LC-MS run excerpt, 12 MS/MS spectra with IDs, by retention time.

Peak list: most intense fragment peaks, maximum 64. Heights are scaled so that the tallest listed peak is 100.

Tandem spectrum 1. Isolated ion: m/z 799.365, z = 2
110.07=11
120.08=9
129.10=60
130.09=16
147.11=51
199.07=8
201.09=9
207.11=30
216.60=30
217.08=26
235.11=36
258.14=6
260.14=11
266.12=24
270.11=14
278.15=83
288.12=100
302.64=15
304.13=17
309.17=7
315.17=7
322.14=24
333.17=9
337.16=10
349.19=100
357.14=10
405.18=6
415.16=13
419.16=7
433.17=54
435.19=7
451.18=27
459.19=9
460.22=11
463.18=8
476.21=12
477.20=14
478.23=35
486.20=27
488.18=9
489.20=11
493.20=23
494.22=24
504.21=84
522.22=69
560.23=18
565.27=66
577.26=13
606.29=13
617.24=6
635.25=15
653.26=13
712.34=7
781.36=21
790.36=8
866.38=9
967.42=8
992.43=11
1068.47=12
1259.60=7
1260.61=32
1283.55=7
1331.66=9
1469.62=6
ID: KGESQTTMEIC(cam)GEK - 90%
Monoisotopic mass: 1596.7124 Da | Organism: Echinococcus multilocularis
Labelled peaks:
  129.10 y1-H2O
  130.09 y1-NH3
  147.11 y1
  258.14 y2-H2O
  315.17 b3
  333.17 y3
  493.20 y4
  606.29 y5
  790.36 p-H2O++
  866.38 y7
  967.42 y8
  992.43 b9
  1068.47 y9
  1283.55 y11
  1469.62 y13

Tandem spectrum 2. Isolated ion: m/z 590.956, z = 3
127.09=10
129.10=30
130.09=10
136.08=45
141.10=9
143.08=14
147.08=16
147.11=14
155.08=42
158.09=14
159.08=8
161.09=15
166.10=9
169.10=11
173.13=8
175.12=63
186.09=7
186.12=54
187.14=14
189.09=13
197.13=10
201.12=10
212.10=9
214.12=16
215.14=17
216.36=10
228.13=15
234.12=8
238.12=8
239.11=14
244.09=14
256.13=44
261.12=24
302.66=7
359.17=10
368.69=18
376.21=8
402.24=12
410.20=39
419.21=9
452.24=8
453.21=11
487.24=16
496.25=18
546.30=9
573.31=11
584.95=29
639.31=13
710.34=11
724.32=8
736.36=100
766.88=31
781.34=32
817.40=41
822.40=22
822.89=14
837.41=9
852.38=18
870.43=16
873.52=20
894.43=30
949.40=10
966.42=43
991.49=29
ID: HTLQC(cam)VETERDNLR - 90%
Monoisotopic mass: 1769.8479 Da | Organism: Echinococcus multilocularis
Labelled peaks:
  158.09 y1-NH3
  175.12 y1
  239.11 b2
  402.24 y3
  452.24 y7++
  584.95 p-H2O+++
  710.34 y11++
  766.88 y12++
  817.40 y13++

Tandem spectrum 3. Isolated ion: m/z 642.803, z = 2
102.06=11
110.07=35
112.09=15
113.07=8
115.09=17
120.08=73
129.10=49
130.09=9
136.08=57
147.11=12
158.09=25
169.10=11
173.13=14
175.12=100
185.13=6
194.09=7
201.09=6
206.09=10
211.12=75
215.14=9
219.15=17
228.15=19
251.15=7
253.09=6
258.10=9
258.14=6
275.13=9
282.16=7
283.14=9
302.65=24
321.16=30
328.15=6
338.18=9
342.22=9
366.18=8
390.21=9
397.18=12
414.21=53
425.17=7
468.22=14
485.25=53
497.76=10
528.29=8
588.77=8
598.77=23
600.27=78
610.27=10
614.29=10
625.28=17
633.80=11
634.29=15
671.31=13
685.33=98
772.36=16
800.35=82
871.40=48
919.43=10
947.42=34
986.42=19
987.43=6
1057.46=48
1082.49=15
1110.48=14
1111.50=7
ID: ARADADAEFYR - 99%
Monoisotopic mass: 1283.5895 Da | Organism: Echinococcus multilocularis
Labelled peaks:
  102.06 E immonium
  112.09 R-NH3 immonium
  120.08 F immonium
  136.08 Y immonium
  158.09 y1-NH3
  175.12 y1
  201.09 internal AE
  211.12 b2-NH3
  228.15 b2
  282.16 b3-NH3
  321.16 y2-NH3
  338.18 y2
  397.18 b4-NH3
  414.21 b4
  468.22 b5-NH3
  485.25 b5
  598.77 y10-NH3++
  600.27 b6
  614.29 y4
  633.80 p-H2O++
  634.29 p-NH3++
  671.31 b7
  685.33 y5
  772.36 a8
  800.35 b8
  871.40 y7
  919.43 a9
  947.42 b9
  986.42 y8
  1057.46 y9
  1082.49 a10
  1110.48 b10

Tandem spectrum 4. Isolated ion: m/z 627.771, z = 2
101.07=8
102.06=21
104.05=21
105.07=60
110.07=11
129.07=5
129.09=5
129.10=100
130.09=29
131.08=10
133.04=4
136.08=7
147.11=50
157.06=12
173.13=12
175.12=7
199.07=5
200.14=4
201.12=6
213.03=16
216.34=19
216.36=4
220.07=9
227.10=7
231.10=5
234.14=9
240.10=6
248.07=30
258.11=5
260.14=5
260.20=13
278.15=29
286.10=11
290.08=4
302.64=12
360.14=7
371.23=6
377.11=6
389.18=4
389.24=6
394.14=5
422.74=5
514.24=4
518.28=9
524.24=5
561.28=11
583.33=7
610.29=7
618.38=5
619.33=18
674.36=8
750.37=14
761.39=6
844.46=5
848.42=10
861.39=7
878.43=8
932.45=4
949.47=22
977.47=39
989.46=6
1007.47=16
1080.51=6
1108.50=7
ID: SC(cam)EQMTEELK - 99%
Monoisotopic mass: 1253.5268 Da | Organism: Echinococcus multilocularis
Labelled peaks:
  101.07 Q immonium
  102.06 E immonium
  104.05 M immonium
  129.10 y1-H2O
  130.09 y1-NH3
  133.04 C(cam) immonium
  147.11 y1
  220.07 a2
  248.07 b2
  260.20 y2
  360.14 internal TEE
  371.23 y3-H2O
  377.11 b3
  389.24 y3
  518.28 y4
  619.33 y5
  750.37 y6
  878.43 y7
  989.46 y8-H2O
  1007.47 y8
Probably co-isolated: RFQEISSEMK/2 at m/z 627.81, with y2 278.15, b4 561.28, b5 674.36, b6 761.39, b7 848.42, b8 977.47, b9 1108.50

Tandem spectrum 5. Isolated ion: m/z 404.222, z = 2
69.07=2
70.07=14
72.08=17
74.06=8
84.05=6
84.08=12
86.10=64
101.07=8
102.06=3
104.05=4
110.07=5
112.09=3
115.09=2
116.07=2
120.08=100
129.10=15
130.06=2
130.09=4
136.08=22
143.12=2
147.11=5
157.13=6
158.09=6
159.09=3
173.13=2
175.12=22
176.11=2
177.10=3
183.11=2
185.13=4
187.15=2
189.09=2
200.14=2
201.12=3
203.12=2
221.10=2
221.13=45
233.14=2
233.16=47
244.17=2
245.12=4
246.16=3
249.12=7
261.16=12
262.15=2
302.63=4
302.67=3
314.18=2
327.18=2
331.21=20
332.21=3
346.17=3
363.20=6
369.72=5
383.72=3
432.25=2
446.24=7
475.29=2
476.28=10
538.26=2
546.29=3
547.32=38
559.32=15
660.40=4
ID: TFLDGVR - 98%
Monoisotopic mass: 806.4287 Da | Organism: Echinococcus multilocularis
Labelled peaks:
  72.08 V immonium
  74.06 a1
  86.10 L/I immonium
  112.09 R-NH3 immonium
  120.08 F immonium
  158.09 y1-NH3
  175.12 y1
  221.13 a2
  249.12 b2
  314.18 y3-NH3
  331.21 y3
  446.24 y4
  559.32 y5
Probably co-isolated: FLALTSR/2 at m/z 404.24, with b2 261.16, y3 363.20, y4 476.28, y5 547.32, y6 660.40

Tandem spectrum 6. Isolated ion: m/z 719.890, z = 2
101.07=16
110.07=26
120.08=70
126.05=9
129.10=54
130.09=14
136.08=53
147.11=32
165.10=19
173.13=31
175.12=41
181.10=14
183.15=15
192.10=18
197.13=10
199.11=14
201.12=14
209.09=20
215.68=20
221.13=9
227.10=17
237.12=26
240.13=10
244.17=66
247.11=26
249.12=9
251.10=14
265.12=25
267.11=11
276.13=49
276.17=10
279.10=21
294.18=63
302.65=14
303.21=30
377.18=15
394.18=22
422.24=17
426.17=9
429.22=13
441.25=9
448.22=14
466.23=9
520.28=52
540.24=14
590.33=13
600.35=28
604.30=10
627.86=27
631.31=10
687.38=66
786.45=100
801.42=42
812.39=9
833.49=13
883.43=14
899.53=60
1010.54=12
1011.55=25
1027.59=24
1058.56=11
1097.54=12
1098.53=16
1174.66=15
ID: YTFQIVSPAEKR - 99%
Monoisotopic mass: 1437.7616 Da | Organism: Echinococcus multilocularis
Labelled peaks:
  101.07 Q immonium
  120.08 F immonium
  136.08 Y immonium
  175.12 y1
  237.12 a2
  247.11 b2-H2O
  265.12 b2
  303.21 y2
  377.18 internal TFQ
  394.18 b3-H2O
  540.24 b4
  600.35 y5
  687.38 y6
  786.45 y7
  899.53 y8
  1027.59 y9
  1174.66 y10

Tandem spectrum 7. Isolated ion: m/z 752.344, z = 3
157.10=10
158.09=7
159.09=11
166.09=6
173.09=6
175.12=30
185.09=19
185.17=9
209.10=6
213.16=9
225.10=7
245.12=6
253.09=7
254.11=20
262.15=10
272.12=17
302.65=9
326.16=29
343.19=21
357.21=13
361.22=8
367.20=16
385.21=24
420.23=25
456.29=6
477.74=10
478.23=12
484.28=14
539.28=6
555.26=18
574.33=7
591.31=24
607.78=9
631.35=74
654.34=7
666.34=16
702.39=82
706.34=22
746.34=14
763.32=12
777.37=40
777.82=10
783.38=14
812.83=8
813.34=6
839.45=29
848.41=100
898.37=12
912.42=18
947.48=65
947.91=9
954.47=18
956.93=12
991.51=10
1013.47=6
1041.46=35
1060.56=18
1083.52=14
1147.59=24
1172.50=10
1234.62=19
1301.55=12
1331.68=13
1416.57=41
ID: WRPDVEEEMEDHAGNVVSR - 99%
Monoisotopic mass: 2254.0073 Da | Organism: Echinococcus multilocularis
Labelled peaks:
  158.09 y1-NH3
  159.09 W immonium
  175.12 y1
  209.10 internal HA
  225.10 internal DH-CO
  245.12 y2-NH3
  253.09 internal DH
  262.15 y2
  326.16 b2-NH3
  343.19 b2
  361.22 y3
  420.23 y8++
  477.74 y9++
  574.33 y5
  607.78 y11++
  631.35 y6
  654.34 b5
  702.39 y7
  746.34 p-H2O+++
  783.38 b6
  812.83 b13++
  839.45 y8
  898.37 b15++
  912.42 b7
  947.91 b16++
  954.47 y9
  956.93 y17++
  1013.47 a8
  1041.46 b8
  1083.52 y10
  1172.50 b9
  1301.55 b10
  1416.57 b11
Probably co-isolated: TAPSSLVAADLSSER/2 at m/z 752.39, with b2 173.09, y4 478.23, y5 591.31, y6 706.34, y7 777.37, y8 848.41, y9 947.48, y10 1060.56, y11 1147.59, y12 1234.62, y13 1331.68

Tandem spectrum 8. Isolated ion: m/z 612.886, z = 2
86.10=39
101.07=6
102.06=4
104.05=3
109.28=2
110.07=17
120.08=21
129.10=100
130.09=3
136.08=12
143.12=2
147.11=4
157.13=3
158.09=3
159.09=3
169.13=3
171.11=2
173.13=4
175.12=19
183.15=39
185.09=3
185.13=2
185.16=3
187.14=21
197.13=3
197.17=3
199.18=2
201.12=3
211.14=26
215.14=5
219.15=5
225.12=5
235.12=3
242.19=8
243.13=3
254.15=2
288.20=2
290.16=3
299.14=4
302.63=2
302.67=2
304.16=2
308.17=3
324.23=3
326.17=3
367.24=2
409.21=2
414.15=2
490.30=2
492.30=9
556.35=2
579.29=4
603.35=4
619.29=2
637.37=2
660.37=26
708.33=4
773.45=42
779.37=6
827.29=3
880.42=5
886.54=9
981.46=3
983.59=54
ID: LKPIIGSLVER - 99%
Monoisotopic mass: 1223.7602 Da | Organism: Echinococcus multilocularis
Labelled peaks:
  86.10 L/I immonium
  102.06 E immonium
  158.09 y1-NH3
  175.12 y1
  242.19 b2
  304.16 y2
  324.23 internal PII
  492.30 y9++
  556.35 y10++
  603.35 y5
  660.37 y6
  773.45 y7
  886.54 y8
  983.59 y9

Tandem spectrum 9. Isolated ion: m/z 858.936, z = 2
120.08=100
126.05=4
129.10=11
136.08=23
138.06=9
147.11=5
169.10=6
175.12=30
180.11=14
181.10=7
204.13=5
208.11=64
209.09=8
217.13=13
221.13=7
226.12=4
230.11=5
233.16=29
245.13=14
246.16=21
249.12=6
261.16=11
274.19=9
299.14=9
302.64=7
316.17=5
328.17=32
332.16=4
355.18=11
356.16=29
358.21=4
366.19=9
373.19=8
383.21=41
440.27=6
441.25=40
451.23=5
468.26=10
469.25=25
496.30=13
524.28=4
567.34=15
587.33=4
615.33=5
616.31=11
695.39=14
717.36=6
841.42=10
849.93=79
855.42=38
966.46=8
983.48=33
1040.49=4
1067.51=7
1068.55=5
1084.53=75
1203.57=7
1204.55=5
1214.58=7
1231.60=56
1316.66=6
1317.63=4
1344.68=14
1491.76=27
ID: QPFLFTQC(cam)QAIHAR - 99%
Monoisotopic mass: 1715.8566 Da | Organism: Echinococcus multilocularis
Labelled peaks:
  120.08 F immonium
  175.12 y1
  208.11 b2-H2O
  217.13 internal PF-CO
  221.13 internal FT-CO
  226.12 b2
  230.11 internal TQ
  233.16 internal FL-CO
  245.13 internal PF
  246.16 y2
  249.12 internal FT
  261.16 internal FL
  355.18 b3-H2O
  356.16 b3-NH3
  358.21 internal PFL
  366.19 y3-NH3
  373.19 b3
  383.21 y3
  468.26 b4-H2O
  469.25 b4-NH3
  496.30 y4
  567.34 y5
  615.33 b5-H2O
  695.39 y6
  717.36 b6-NH3
  849.93 p-H2O++
  855.42 y7
  966.46 y8-NH3
  983.48 y8
  1067.51 y9-NH3
  1084.53 y9
  1203.57 b10-H2O
  1204.55 b10-NH3
  1214.58 y10-NH3
  1231.60 y10
  1316.66 b11-H2O
  1317.63 b11-NH3
  1344.68 y11
  1491.76 y12

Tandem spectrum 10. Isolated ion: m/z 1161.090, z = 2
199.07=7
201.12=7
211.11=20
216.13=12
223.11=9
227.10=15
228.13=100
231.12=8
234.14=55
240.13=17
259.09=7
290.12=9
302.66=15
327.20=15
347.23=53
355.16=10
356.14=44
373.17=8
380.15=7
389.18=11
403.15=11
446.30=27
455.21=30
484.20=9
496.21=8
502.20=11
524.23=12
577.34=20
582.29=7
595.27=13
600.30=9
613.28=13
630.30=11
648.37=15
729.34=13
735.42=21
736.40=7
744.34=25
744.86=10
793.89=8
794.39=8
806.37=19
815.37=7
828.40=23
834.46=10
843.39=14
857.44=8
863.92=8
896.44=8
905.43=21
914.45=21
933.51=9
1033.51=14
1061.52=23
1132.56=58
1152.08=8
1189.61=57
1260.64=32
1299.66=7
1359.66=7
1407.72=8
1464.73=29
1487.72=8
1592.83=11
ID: VQVGSEEKGFAPEEVSAMVLSK - 99%
Monoisotopic mass: 2320.1621 Da
Labelled peaks:
  201.12 internal LS
  211.11 b2-NH3
  216.13 y2-H2O
  227.10 internal PE
  228.13 b2
  231.12 internal MV
  234.14 y2
  259.09 internal EE
  290.12 internal SAM
  327.20 b3
  347.23 y3
  356.14 internal PEE
  373.17 internal VGSE
  389.18 internal VSAM
  403.15 internal GSEE
  446.30 y4
  455.21 internal PEEV
  577.34 y5
  582.29 b6-H2O
  600.30 b6
  613.28 internal PEEVSA
  648.37 y6
  729.34 b7
  793.89 b15++
  794.39 b15++ isotope
  828.40 b16-H2O++
  857.44 b8
  863.92 b17-H2O++
  896.44 b9-H2O
  914.45 b9
  1061.52 b10
  1132.56 b11
  1152.08 p-H2O++
  1189.61 y11
  1260.64 y12
  1407.72 y13
  1464.73 y14
  1487.72 b14
  1592.83 y15

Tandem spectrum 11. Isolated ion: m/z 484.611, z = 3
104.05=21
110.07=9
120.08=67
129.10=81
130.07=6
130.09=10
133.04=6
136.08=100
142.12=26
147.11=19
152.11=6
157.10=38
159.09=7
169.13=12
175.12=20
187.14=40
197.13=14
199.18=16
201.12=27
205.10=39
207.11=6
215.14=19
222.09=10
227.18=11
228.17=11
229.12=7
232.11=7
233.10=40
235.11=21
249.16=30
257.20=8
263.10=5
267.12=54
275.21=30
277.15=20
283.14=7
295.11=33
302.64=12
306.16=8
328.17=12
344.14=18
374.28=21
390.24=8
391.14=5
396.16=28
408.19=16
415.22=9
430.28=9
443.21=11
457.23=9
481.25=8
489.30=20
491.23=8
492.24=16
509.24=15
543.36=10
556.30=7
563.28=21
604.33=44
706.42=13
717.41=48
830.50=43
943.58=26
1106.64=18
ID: ITMYLLIDDVKK - 99%
Monoisotopic mass: 1450.8105 Da | Organism: Echinococcus multilocularis
Labelled peaks:
  104.05 M immonium
  129.10 y1-H2O
  130.09 y1-NH3
  136.08 Y immonium
  147.11 y1
  187.14 a2
  197.13 b2-H2O
  215.14 b2
  257.20 y2-H2O
  275.21 y2
  328.17 b3-H2O
  344.14 internal IDD
  374.28 y3
  390.24 internal YLL
  396.16 internal TMY
  408.19 internal MYL
  443.21 internal IDDV
  481.25 a4
  489.30 y4
  491.23 b4-H2O
  509.24 b4
  604.33 y5
  717.41 y6
  830.50 y7
  943.58 y8
  1106.64 y9

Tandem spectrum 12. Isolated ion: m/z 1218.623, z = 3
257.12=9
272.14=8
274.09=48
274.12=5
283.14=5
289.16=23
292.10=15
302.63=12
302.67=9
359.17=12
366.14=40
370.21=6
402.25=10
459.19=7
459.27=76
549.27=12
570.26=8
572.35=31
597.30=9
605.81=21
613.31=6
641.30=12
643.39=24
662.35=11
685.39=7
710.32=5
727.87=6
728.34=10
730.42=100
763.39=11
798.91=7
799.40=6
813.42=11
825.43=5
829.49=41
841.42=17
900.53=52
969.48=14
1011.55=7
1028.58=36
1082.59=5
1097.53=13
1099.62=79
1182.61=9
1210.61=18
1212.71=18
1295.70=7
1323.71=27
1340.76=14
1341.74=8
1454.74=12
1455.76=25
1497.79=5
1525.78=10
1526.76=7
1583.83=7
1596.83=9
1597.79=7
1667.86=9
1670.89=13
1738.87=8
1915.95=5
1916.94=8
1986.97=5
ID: SRDPNASIQQLLMAAAAGGMSQDQIAQAVSALGLNR - 99%
Monoisotopic mass: 3652.8414 Da | Organism: Echinococcus multilocularis
Labelled peaks:
  257.12 internal QQ
  272.14 y2-NH3
  274.12 internal MAA
  283.14 internal PNA
  289.16 y2
  359.17 b3
  370.21 internal IQQ
  402.25 y3
  459.27 y4
  549.27 b10++
  570.26 b5
  572.35 y5
  597.30 b11-NH3++
  605.81 b11++
  613.31 a6
  641.30 b6
  643.39 y6
  662.35 b12++
  710.32 b7-H2O
  727.87 b13++
  728.34 b7
  730.42 y7
  763.39 b14++
  798.91 b15++
  813.42 a8
  825.43 b16-H2O++
  829.49 y8
  841.42 b8
  900.53 y9
  969.48 b9
  1011.55 y10-NH3
  1028.58 y10
  1082.59 y11-NH3
  1097.53 b10
  1099.62 y11
  1210.61 b11
  1212.71 y12
  1295.70 a12
  1323.71 b12
  1340.76 y13
  1454.74 b13
  1455.76 y14
  1497.79 a14
  1525.78 b14
  1583.83 y15
  1596.83 b15
  1667.86 b16
  1670.89 y16
  1738.87 b17
  1915.95 y19
  1916.94 y19 isotope
  1986.97 y20

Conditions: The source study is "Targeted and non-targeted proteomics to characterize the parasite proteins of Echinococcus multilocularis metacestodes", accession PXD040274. Species of origin: Echinococcus multilocularis. The digest was prepared with trypsin. Which fragmentation method? HCD.